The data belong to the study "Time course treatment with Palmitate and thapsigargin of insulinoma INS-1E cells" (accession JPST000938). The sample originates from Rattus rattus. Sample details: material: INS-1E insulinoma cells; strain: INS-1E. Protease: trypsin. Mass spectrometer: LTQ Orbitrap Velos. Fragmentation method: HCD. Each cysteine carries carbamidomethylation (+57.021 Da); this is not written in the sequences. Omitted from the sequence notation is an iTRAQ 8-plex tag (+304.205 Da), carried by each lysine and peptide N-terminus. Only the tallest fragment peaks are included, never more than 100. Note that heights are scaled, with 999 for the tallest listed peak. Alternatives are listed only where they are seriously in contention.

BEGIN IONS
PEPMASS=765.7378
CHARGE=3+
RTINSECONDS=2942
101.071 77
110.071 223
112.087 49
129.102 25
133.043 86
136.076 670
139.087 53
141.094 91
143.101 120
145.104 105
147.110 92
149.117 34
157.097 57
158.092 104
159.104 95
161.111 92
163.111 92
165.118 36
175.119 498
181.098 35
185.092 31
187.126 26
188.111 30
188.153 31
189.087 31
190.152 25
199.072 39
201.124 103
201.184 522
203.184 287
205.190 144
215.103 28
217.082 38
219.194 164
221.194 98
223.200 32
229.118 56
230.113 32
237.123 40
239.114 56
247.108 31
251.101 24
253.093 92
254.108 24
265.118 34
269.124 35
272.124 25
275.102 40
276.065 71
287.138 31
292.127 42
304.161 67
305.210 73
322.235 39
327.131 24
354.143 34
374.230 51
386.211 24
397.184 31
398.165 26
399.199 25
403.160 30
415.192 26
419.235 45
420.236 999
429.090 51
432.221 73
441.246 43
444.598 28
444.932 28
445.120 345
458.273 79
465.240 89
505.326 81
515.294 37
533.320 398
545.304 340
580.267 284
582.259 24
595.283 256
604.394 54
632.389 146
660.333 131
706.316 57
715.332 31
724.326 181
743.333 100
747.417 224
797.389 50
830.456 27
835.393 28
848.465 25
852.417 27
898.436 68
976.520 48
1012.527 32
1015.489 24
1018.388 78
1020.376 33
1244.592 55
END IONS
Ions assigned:
175.119: y1+ +R
304.161: y2+ +E
432.221: y3+ +Q
595.283: y4+ +Y
724.326: y5+ +E
420.236: b1+ +D
533.320: b2+ +L
632.389: b3+ +V
747.417: b4+ +D
848.465: b5+ +T
976.520: b6+ +Q
158.092: y1-NH3+
287.138: y2-NH3+
415.192: y3-NH3+
706.316: y5-H2O+
830.456: b5-H2O+
505.326: a2+
604.394: a3+
189.087: internal-DT-CO
199.072: internal-DT-H2O
215.103: internal-VD
217.082: internal-DT
230.113: internal-TQ
292.127: internal-QY
101.071: imm Q
112.087: imm R-NH3
136.076: imm Y
305.210: tag ion
ID: DLVDTQYKEYQER [almost certain, 99%]
Calculated monoisotopic mass: 2294.2004 Da; Error: -3.8 ppm; Intensity explained: 44%; Bond coverage: 11 of 12; Neutral mass: 2294.192 Da